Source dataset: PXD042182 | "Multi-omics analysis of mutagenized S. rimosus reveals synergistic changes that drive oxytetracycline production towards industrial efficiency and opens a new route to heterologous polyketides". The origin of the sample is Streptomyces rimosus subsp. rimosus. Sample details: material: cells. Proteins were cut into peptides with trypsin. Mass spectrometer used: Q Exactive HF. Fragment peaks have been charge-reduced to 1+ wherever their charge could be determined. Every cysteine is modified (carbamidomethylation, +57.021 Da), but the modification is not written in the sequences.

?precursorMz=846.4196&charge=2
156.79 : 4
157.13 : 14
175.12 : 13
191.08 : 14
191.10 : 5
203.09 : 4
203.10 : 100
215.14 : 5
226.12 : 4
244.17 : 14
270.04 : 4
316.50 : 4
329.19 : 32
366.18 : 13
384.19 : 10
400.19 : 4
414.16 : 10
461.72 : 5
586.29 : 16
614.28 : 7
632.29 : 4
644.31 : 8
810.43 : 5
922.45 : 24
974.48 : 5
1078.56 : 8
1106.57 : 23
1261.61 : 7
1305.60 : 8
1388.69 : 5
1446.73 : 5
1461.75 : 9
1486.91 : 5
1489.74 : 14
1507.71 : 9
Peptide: ALPDEQRPAQPAGGTPS
How sure: high
Elemental formula: C71H114N22O26 | Monoisotopic mass: 1690.8275 Da | Share of listed intensity explained: 51% | Backbone bonds with an ion: 4 of 16 | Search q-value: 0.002 | Protein match: Acyl carrier protein (acpP1, A0ABY3YRT0) | Location: 79-95 | Organism: Streptomyces rimosus | Precursor neutral mass: 1690.825 Da | Residues whose order the peaks leave open: A1-L2, P3-Q10, P11-G14, P16-S17
Fragment assignments:
157.13	a2
203.10	y2
226.12	internal QP
384.19	internal PAGGT
400.19	y5-H2O
586.29	y7
1078.56	a10
1106.57	b10
1388.69	b14
1461.75	a15
1489.74	b15
1507.71	y15